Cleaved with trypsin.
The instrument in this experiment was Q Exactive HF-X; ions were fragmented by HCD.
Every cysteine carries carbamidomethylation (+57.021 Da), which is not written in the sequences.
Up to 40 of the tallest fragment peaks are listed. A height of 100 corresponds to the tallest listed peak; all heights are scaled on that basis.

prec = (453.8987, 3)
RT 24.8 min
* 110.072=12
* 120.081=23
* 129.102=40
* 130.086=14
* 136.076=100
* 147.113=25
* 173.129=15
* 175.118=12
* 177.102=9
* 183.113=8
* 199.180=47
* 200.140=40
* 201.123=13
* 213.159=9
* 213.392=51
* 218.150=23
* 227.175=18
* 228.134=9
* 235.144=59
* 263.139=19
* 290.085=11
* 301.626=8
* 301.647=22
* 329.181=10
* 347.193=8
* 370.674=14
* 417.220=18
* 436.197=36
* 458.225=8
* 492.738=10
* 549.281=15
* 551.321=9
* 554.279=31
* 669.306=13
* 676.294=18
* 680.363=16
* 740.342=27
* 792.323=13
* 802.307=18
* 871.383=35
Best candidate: YVLIMAN(deam)HGGGAR [near certain, 99%]
Modifications: deamidation on N7
Elemental formula: C59H94N18O17S
Theoretical neutral mass: 1358.6765 Da
Precursor mass error: -1.6 ppm
Intensity explained: 54%
Cleavages seen: 8 of 12
Peak assignments:
imm. H: 110.07
imm. Y: 136.08
y1: 175.12
internal LI-CO: 199.18
internal VL: 213.16
internal LI: 227.18
a2: 235.14
b2: 263.14
y8 2+: 370.67
y5: 417.22
y9 2+: 436.20
y10 2+: 492.74
y11 2+: 549.28
y6: 554.28
y7: 669.31
y8: 740.34
y9: 871.38